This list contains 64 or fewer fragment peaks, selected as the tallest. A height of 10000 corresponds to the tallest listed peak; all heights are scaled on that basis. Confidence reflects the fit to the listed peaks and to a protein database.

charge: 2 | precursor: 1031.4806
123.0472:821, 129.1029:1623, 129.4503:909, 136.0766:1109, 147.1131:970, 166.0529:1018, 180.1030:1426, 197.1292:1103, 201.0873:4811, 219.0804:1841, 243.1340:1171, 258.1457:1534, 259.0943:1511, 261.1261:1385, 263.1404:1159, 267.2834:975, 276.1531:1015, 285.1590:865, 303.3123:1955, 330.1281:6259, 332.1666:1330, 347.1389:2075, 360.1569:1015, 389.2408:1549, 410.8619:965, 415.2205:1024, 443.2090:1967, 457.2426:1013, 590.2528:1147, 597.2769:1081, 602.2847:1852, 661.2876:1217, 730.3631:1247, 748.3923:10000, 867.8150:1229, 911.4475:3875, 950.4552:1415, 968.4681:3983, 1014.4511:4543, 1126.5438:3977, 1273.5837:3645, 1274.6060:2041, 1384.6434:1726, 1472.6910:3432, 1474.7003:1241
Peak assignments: y1-H2O at 129.1029; imm(Y) at 136.0766; y1 at 147.1131; b2 at 201.0873; internal-M[+15.9949]A at 219.0804; internal-EI at 243.1340; y2-H2O at 258.1457; internal-EE at 259.0943; internal-IM[+15.9949] at 261.1261; y2 at 276.1531; b3 at 330.1281; internal-IM[+15.9949]A at 332.1666; internal-M[+15.9949]AQ at 347.1389; internal-PFD at 360.1569; y3 at 389.2408; a4 at 415.2205; b4 at 443.2090; b5 at 590.2528; internal-PFDLE at 602.2847; b6 at 661.2876; y6-H2O at 730.3631; y6 at 748.3923; y7 at 911.4475; y9 at 1126.5438; y11-NH3 at 1384.6434; y12 at 1472.6910
Candidate peptides:
#1 AEEIM[+15.9949]AQFSQYPFDLEK 99%
Molecular formula: C93H136N20O31S
Precursor mass error: +3.2 ppm
Share of listed intensity explained: 66%
Bonds covered: 11 of 16

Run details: Proteins were digested with trypsin. Fragmentation by HCD.